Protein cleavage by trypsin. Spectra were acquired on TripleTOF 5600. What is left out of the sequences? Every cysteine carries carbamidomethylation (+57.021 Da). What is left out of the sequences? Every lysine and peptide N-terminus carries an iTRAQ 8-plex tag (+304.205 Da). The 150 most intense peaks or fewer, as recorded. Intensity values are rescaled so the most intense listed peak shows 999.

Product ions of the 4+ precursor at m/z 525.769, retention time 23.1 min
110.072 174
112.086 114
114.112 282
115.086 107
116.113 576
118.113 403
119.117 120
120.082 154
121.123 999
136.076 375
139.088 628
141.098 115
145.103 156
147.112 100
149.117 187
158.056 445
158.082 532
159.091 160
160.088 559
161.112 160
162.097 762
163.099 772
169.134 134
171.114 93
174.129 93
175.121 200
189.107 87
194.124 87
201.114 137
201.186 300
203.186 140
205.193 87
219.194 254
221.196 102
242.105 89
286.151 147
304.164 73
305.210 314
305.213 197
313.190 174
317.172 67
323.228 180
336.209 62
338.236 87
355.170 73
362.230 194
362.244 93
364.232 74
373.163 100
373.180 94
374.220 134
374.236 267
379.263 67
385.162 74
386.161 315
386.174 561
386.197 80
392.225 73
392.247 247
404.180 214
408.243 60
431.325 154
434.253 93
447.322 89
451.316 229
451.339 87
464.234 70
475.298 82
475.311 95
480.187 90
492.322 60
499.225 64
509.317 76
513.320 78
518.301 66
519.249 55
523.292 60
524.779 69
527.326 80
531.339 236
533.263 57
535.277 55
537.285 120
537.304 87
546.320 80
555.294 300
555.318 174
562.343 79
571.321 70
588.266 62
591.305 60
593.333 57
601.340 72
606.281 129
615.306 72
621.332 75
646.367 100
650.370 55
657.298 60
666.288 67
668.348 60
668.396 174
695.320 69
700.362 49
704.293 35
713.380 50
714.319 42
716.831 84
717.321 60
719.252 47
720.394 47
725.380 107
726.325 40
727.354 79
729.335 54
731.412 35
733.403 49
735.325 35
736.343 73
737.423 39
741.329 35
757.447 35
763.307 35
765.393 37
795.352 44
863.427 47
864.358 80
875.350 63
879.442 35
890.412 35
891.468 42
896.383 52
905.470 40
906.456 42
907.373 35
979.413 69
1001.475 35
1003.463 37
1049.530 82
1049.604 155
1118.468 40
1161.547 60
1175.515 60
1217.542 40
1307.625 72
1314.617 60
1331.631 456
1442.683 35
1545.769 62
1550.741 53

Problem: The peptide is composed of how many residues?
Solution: 15 residues in total.

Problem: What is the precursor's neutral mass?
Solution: First m/z − 1.00728, then × 4: 2099.047 Da.

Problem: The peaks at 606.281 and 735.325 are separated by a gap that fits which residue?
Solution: The difference is 129.044, which corresponds to glutamate (E), residue mass 129.043.

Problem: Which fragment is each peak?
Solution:
175.121	y1 +R
519.249	y4 +ESQ
606.281	y5 +S
735.325	y6 +E
864.358	y7 +E
979.413	y8 +D
1331.631	y11 +PVR
716.831	y12++ +T
1545.769	y13 +L
392.247	b1 +S
555.318	b2 +Y
668.396	b3 +L
286.151	y2-NH3
373.180	y3-NH3
588.266	y5-H2O
717.321	y6-H2O
1118.468	y9-NH3
1217.542	y10-NH3
1314.617	y11-NH3
537.304	b2-H2O
136.076	Y immonium
305.213	cleaved tag
114.112	tag reporter
116.113	tag reporter
118.113	tag reporter
119.117	tag reporter

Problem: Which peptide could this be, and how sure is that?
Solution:
1. SYLTPVRDEESESQR (90%)

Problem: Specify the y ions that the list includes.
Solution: y1, y4, y5, y6, y7, y8, y11, y12 and y13.

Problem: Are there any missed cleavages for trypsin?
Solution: The count is 1, after R7.

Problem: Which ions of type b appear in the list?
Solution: b1, b2 and b3.

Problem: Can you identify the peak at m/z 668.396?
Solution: Ion b3 is the peak at m/z 668.396: the first 3 residues (SYL), charge 1+.